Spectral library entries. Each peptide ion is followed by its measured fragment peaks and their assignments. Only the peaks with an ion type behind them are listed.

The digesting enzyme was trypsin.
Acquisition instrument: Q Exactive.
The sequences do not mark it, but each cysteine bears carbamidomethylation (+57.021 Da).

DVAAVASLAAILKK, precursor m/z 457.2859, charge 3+
MZ=115.087|INT=63 "int. AA-CO"
MZ=129.103|INT=127 "y(1)-H2O"
MZ=130.086|INT=28 "y(1)-NH3"
MZ=143.082|INT=91 "int. AA"
MZ=143.118|INT=128 "int. VA-CO"
MZ=147.113|INT=51 "y(1)"
MZ=157.134|INT=13 "int. LA-CO"
MZ=171.113|INT=95 "int. VA"
MZ=173.128|INT=30 "int. SL-CO"
MZ=185.129|INT=15 "int. LA"
MZ=187.108|INT=1000 "a(2)"
MZ=201.123|INT=13 "int. SL"
MZ=215.103|INT=191 "b(2)"
MZ=242.150|INT=169 "int. VAA"
MZ=242.186|INT=50 "int. LK"
MZ=254.150|INT=26 "int. ASL-H2O"
MZ=256.165|INT=81 "int. LAA"
MZ=258.145|INT=14 "a(3)"
MZ=272.161|INT=23 "int. ASL"
MZ=275.208|INT=71 "y(2)"
MZ=286.140|INT=47 "b(3)"
MZ=313.188|INT=12 "int. AAVA"
MZ=343.198|INT=80 "int. ASLA"
MZ=357.178|INT=15 "b(4)"
MZ=369.250|INT=45 "int. LAAI"
MZ=388.292|INT=112 "y(3)"
MZ=422.287|INT=33 "y(8)²⁺"
MZ=501.377|INT=58 "y(4)"
MZ=507.341|INT=29 "y(10)²⁺"
MZ=569.367|INT=12 "y(12)-H2O²⁺"
MZ=572.414|INT=135 "y(5)"
MZ=578.376|INT=13 "y(12)²⁺"
MZ=643.450|INT=243 "y(6)"
MZ=756.530|INT=125 "y(7)"
MZ=843.567|INT=385 "y(8)"
MZ=896.593|INT=18 "y(9)-H2O"
MZ=914.604|INT=541 "y(9)"
MZ=1013.673|INT=63 "y(10)"
MZ=1084.708|INT=20 "y(11)"
Reliability: 99%

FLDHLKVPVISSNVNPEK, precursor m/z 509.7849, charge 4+
MZ=147.113|INT=199 "y(1)"
MZ=169.134|INT=425 "int. VP-CO"
MZ=187.108|INT=62 "y(3)²⁺"
MZ=197.129|INT=295 "int. VP"
MZ=199.107|INT=154 "int. PE-CO"
MZ=202.082|INT=69 "int. SN"
MZ=227.103|INT=297 "int. PE"
MZ=233.165|INT=146 "a(2)"
MZ=258.145|INT=211 "y(2)-H2O"
MZ=276.156|INT=109 "y(2)"
MZ=310.213|INT=69 "int. PVI"
MZ=341.146|INT=66 "int. NPE"
MZ=366.177|INT=61 "int. LDH"
MZ=373.208|INT=1000 "y(3)"
MZ=469.242|INT=75 "y(4)-H2O"
MZ=470.223|INT=142 "y(4)-NH3"
MZ=485.251|INT=83 "y(9)-H2O²⁺"
MZ=487.252|INT=452 "y(4)"
MZ=513.244|INT=178 "b(4)"
MZ=581.854|INT=105 "b(10)²⁺"
MZ=586.320|INT=81 "y(5)"
MZ=598.336|INT=184 "a(5)"
MZ=626.331|INT=336 "b(5)"
MZ=700.363|INT=140 "y(6)"
MZ=754.422|INT=173 "b(6)"
MZ=787.393|INT=143 "y(7)"
MZ=835.486|INT=239 "b(7)-H2O"
MZ=853.492|INT=535 "b(7)"
MZ=857.399|INT=63 "y(8)-NH3"
MZ=874.430|INT=203 "y(8)"
MZ=1021.622|INT=361 "a(9)"
MZ=1049.615|INT=584 "b(9)"
MZ=1450.811|INT=68 "b(13)"
Reliability: 99%

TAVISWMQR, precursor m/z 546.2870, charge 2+
MZ=84.045|INT=64 "immonium Q-NH3"
MZ=86.097|INT=921 "immonium L/I"
MZ=101.072|INT=83 "immonium Q"
MZ=112.087|INT=24 "immonium R-NH3"
MZ=145.097|INT=295 "a(2)"
MZ=159.092|INT=44 "immonium W"
MZ=173.092|INT=547 "b(2)"
MZ=175.119|INT=143 "y(1)"
MZ=185.165|INT=150 "int. VI-CO"
MZ=201.123|INT=66 "int. IS"
MZ=213.160|INT=35 "int. VI"
MZ=244.166|INT=316 "a(3)"
MZ=272.160|INT=205 "b(3)"
MZ=274.119|INT=37 "int. SW"
MZ=286.152|INT=47 "y(2)-NH3"
MZ=417.192|INT=37 "y(3)-NH3"
MZ=434.218|INT=92 "y(3)"
MZ=620.297|INT=188 "y(4)"
MZ=707.329|INT=1000 "y(5)"
MZ=820.414|INT=758 "y(6)"
MZ=919.485|INT=343 "y(7)"
Reliability: 99%

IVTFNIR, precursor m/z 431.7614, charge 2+
MZ=120.081|INT=429 "immonium F"
MZ=175.119|INT=59 "y(1)"
MZ=185.165|INT=304 "a(2)"
MZ=213.160|INT=62 "b(2)"
MZ=288.203|INT=36 "y(2)"
MZ=363.166|INT=21 "int. TFN"
MZ=366.214|INT=18 "y(6)-H2O²⁺"
MZ=385.220|INT=25 "y(3)-NH3"
MZ=402.245|INT=30 "y(3)"
MZ=549.315|INT=112 "y(4)"
MZ=633.339|INT=18 "y(5)-NH3"
MZ=650.362|INT=1000 "y(5)"
MZ=731.421|INT=49 "y(6)-H2O"
MZ=749.433|INT=222 "y(6)"
Reliability: 99%